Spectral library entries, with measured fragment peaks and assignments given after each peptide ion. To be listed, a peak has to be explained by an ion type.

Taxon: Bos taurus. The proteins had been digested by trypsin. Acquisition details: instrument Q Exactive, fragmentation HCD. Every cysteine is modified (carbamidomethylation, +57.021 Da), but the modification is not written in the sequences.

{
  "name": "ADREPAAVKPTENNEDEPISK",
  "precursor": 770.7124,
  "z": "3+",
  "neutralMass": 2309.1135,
  "mz_array": [147.113, 216.134, 234.146, 444.282, 472.214, 518.284, 555.317, 573.325, 686.810, 711.351, 764.709, 782.418, 810.408, 869.414, 933.922, 938.502, 1045.475, 1046.483, 1174.523, 1372.625],
  "intensity_array": [0.16, 0.12, 0.40, 0.55, 0.16, 0.12, 0.12, 0.17, 0.73, 0.39, 0.28, 0.19, 1.00, 0.29, 0.44, 0.75, 0.14, 0.17, 0.11, 0.58],
  "assignment": ["y1", "y2-H2O", "y2", "y4", "b4", "b10++", "y5-H2O", "y5", "y12++", "b7", "p-H2O+++", "a8", "b8", "b16++", "b17++", "b9", "y9", "y9 M+1", "y10", "y12"]
}
Posterior probability: 0.99

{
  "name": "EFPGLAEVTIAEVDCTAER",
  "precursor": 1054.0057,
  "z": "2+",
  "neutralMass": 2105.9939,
  "mz_array": [155.082, 175.119, 249.123, 268.166, 277.118, 339.202, 356.161, 375.199, 413.182, 431.194, 468.245, 476.246, 516.282, 526.266, 544.276, 567.314, 587.319, 597.302, 615.314, 636.277, 726.345, 744.356, 751.302, 815.432, 825.414, 843.425, 850.373, 906.945, 915.950, 926.462, 944.472, 979.416, 1039.546, 1050.453, 1163.537, 1264.585, 1363.654, 1474.698, 1492.697, 1563.736, 1676.814, 1733.836],
  "intensity_array": [0.13, 0.08, 0.11, 0.23, 0.07, 0.22, 0.05, 0.04, 0.13, 0.04, 0.47, 0.04, 0.05, 0.14, 0.10, 0.31, 0.04, 0.12, 0.13, 0.25, 0.07, 0.11, 0.24, 0.04, 0.04, 0.14, 0.24, 0.09, 0.78, 0.06, 0.05, 0.38, 0.05, 0.98, 0.40, 1.00, 0.42, 0.04, 0.39, 0.42, 0.05, 0.06],
  "assignment": ["internal PG", "y1", "a2", "internal PGL", "b2", "internal PGLA", "b3-H2O", "y3", "b4-H2O", "b4", "internal PGLAE", "y4", "a5", "b5-H2O", "b5", "internal PGLAEV", "a6", "b6-H2O", "b6", "y5", "b7-H2O", "b7", "y6", "a8", "b8-H2O", "b8", "y7", "y17-H2O++", "y17++", "b9-H2O", "b9", "y8", "b10-H2O", "y9", "y10", "y11", "y12", "y13-H2O", "y13", "y14", "y15", "y16"]
}
Posterior probability: 0.99